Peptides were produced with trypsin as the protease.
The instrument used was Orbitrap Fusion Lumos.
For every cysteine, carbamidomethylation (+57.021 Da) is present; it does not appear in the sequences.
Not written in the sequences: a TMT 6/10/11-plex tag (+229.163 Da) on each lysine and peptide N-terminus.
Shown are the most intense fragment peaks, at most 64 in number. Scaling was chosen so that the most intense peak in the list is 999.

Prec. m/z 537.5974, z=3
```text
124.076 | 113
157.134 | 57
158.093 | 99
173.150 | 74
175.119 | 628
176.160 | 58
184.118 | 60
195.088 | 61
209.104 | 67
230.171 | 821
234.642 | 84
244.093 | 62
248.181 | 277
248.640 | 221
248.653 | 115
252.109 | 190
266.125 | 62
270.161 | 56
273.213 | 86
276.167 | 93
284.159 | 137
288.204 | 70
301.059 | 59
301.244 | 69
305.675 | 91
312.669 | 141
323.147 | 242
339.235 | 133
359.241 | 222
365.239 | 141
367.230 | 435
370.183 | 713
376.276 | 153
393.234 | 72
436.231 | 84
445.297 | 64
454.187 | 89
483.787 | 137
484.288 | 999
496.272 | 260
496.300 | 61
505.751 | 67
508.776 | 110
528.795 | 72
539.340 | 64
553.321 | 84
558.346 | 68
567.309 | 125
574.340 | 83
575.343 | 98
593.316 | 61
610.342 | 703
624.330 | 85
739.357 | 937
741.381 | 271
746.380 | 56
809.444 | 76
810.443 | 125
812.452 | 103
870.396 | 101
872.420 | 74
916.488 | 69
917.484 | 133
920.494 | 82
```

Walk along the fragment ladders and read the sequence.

The precursor's neutral mass is 1609.770 Da, given m/z 537.5974 and charge 3+.

y ions, from the C-terminus, starting at water plus a proton (19.018):
y1 175.119: +156.101 = R
y2 288.204: +113.085 = L/I
y3 359.241: +71.037 = A
y4 496.300: +137.059 = H
y5 553.321: +57.021 = G
y6 610.342: +57.021 = G
y7 741.381: +131.039 = M
y8 872.420: +131.039 = M
Mass difference, last y ion to MH+: 738.36 = residues not identified by this step

b ladder (N-terminus first), start = proton (1.007):
b1 367.230: +366.223 = H with the terminal +229.16
b2 496.272: +129.042 = E
b3 567.309: +71.037 = A
b4 624.330: +57.021 = G
b5 739.357: +115.027 = D
b6 870.396: +131.039 = M

Answer: the peptide is HEAGDMMGGHAIR, with calculated mass 1609.766 Da. The ladders do not distinguish L from I.

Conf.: very strong, 99%
Peak labels: y1-NH3 158.093, y1 175.119, b1 2+ 184.118, int GH 195.088, int HA 209.104, cleaved tag 230.171, int AGD 244.093, b2 2+ 248.640, y4 2+ 248.653, int GGH 252.109, int GHA 266.125, b3 2+ 284.159, y2 288.204, y6 2+ 305.675, b4 2+ 312.669, int GGHA 323.147, a1 339.235, y3 359.241, b1 367.230, b5 2+ 370.183, b2 496.272, y4 496.300, y5 553.321, b3 567.309, y6-NH3 593.316, y6 610.342, b4 624.330, b5 739.357, y7 741.381, b6 870.396, y8 872.420